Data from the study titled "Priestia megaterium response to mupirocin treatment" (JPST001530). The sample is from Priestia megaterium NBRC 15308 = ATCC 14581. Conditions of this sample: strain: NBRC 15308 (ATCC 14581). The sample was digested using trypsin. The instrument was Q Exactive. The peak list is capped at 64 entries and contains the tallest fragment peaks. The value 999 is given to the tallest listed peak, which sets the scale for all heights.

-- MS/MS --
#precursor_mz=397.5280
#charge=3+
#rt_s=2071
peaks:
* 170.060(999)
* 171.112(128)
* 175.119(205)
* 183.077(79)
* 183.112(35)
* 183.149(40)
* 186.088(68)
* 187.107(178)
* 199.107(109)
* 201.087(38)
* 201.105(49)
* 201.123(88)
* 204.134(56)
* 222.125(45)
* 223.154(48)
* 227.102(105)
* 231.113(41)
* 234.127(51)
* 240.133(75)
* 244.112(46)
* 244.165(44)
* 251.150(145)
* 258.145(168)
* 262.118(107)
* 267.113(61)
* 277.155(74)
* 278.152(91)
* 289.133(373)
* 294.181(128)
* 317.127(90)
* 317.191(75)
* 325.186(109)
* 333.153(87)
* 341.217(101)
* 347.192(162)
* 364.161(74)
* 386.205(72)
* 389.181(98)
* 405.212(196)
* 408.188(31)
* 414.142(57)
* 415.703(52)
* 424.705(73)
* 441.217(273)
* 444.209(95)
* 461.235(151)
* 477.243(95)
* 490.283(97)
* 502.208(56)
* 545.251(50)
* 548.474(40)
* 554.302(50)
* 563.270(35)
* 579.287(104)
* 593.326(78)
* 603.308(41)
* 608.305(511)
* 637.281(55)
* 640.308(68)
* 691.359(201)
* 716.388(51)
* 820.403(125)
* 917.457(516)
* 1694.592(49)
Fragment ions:
* 278.152 = y2+ +MK
* 441.217 = y3+ +Y
* 554.302 = y4+ +L
* 691.359 = y5+ +H
* 820.403 = y6+ +E
* 917.457 = y7+ +P
* 171.112 = b2+ +LG
* 637.281 = b6+
Putative IDs:
1) LGCPEHLYMK (near certain, 99%)
PTMs: none; Explained intensity: 19%; Source protein: NH(3)-dependent NAD(+) synthetase (nadE, A0A0B6ANL5); Position in protein: 201-210; Stretches of unproven order: L1-G2, M9-K10